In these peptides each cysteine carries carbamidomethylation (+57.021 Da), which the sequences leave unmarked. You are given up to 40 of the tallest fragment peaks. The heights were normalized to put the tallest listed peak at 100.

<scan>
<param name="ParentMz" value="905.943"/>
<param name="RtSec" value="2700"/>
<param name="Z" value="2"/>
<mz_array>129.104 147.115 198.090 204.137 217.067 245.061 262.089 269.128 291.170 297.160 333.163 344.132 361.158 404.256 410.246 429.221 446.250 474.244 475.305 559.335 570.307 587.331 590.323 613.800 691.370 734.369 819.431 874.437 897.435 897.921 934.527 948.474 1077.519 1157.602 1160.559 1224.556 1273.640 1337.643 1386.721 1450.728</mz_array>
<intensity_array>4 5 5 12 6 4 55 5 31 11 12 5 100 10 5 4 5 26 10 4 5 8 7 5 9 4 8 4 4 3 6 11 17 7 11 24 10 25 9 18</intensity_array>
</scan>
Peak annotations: 129.104 y1-H2O | 147.115 y1 | 198.090 b2-CH4SO | 204.137 y2 | 245.061 b2-NH3 | 262.089 b2 | 291.170 y3 | 297.160 b3-CH4SO | 333.163 a3 | 344.132 b3-NH3 | 361.158 b3 | 404.256 y4 | 410.246 b4-CH4SO | 446.250 a4 | 474.244 b4 | 559.335 a5 | 570.307 b5-NH3 | 587.331 b5 | 590.323 y6 | 691.370 y7 | 734.369 b6 | 819.431 y8 | 897.435 p-NH3^2 | 948.474 y9 | 1077.519 y10 | 1160.559 y11-CH4SO | 1224.556 y11 | 1273.640 y12-CH4SO | 1337.643 y12 | 1386.721 y13-CH4SO | 1450.728 y13
Ranking:
1. M(+15.99)NVLLM(+15.99)EEQTDALSGK - 99%
PTMs: oxidation on M1 and oxidation on M6 | Chemical formula: C74H127N19O29S2 | Calculated monoisotopic mass: 1809.8489 Da | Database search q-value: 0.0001 | Protein match: Large ribosomal subunit protein bL25 (rplY, A0AAW9JXA6) | Protein positions: 70-85 | Protein's organism: Carnobacterium maltaromaticum | Observed mass: 1809.871 Da | Stretches of unproven order: M1-N2, D11-A12

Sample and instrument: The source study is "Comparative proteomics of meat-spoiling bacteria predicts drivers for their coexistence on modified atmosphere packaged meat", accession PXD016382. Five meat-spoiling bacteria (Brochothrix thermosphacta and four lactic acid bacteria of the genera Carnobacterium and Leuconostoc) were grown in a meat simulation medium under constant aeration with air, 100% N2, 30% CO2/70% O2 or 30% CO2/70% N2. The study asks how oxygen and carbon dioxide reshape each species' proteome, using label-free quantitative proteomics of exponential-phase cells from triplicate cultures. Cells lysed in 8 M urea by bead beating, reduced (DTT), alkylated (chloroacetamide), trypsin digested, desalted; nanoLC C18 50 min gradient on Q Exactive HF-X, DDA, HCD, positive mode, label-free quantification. Sample details: material: bacterial cells; medium: meat simulation medium; time: exponential growth phase. The peptides result from digestion with trypsin. How were the spectra acquired? On Q Exactive HF-X, using HCD.